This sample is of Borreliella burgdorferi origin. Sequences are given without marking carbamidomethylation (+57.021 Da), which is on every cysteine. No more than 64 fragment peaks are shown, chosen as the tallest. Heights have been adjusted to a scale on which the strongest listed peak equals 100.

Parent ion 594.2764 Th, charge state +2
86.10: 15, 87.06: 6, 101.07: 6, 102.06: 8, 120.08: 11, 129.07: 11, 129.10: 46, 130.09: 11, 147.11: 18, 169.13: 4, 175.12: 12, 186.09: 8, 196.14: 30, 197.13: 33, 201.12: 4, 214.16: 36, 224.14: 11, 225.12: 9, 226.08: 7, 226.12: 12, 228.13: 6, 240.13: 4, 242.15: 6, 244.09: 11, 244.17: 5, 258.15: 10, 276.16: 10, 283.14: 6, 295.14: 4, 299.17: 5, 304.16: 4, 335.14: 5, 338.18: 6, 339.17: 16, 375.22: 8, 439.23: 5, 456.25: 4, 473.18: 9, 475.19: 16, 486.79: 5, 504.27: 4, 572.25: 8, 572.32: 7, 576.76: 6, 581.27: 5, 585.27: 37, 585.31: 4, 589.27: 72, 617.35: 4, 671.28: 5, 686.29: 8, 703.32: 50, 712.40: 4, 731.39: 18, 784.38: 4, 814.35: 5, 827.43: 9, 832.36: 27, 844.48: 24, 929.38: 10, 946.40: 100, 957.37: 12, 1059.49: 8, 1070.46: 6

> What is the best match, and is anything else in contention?
INQEIN[+0.9840]T[+79.9663]FK (prob. 85%); alternatively anything else (prob. 15%)

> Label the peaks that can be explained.
86.10 -> imm L/I | 87.06 -> imm N | 101.07 -> imm Q | 102.06 -> imm E | 120.08 -> imm F | 129.10 -> y1-H2O | 130.09 -> y1-NH3 | 147.11 -> y1 | 228.13 -> b2 | 338.18 -> b3-H2O | 339.17 -> b3-NH3 | 475.19 -> y3 | 585.27 -> prec-H2O(2+) | 686.29 -> y5-NH3 | 703.32 -> y5 | 814.35 -> y6-H2O | 832.36 -> y6

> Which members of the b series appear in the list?
b2.

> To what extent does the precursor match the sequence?
The expected m/z is 594.2708, making the error +9.4 ppm.